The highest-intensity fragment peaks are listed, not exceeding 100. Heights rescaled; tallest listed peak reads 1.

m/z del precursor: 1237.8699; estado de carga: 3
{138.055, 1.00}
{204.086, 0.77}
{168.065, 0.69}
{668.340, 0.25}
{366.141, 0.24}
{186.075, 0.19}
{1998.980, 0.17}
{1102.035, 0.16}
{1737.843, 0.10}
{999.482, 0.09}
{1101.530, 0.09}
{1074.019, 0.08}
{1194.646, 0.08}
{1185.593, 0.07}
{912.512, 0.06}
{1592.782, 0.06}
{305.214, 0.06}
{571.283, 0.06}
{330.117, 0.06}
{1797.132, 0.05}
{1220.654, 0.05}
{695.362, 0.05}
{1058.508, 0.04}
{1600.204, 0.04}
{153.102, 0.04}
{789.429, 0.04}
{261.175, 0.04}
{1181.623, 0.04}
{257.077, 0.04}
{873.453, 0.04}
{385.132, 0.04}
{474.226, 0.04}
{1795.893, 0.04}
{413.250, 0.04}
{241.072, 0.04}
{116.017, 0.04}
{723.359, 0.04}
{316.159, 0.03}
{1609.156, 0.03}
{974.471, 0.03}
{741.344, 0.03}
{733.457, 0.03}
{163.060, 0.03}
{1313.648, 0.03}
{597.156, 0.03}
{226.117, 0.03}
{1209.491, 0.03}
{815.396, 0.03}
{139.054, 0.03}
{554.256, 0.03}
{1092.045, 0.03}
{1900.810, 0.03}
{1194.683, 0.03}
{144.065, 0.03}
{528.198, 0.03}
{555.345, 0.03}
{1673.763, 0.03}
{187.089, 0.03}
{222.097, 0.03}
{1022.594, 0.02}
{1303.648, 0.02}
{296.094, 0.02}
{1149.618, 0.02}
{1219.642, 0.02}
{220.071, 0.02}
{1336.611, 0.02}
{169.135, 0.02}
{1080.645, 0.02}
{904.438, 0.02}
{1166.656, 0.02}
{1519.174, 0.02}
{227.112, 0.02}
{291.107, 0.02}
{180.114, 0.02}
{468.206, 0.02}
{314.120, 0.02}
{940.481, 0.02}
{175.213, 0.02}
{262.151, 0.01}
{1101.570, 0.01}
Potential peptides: {"(tmtpro)-FENQTGFPPPDSR carrying about 1915 Da of N-glycan of unsettled composition, taking the precursor as the M+1 isotope peak": 0.90}
Assignments:
HexNAc fragment: 138.055
HexNAc fragment: 144.065
HexNAc-2H2O: 168.065
HexNAc-H2O: 186.075
HexNAc: 204.086
y2: 262.151
cleaved tag: 305.214
HexHexNAc: 366.141
y4: 474.226
Hex2HexNAc: 528.198
y5-NH3: 554.256
y5: 571.283
y6: 668.340
b3: 695.362
y7: 815.396
y10: 1101.530
Y0: 1795.893
Y1: 1998.980

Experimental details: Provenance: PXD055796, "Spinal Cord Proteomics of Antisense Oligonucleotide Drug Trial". Sampled organism(s): Homo sapiens. The sample: run type: fraction series; material: spinal cord tissue; extract: high-pH reversed-phase peptide fraction; fraction: 55. The sample was digested using trypsin. These are HCD spectra acquired on Orbitrap Astral.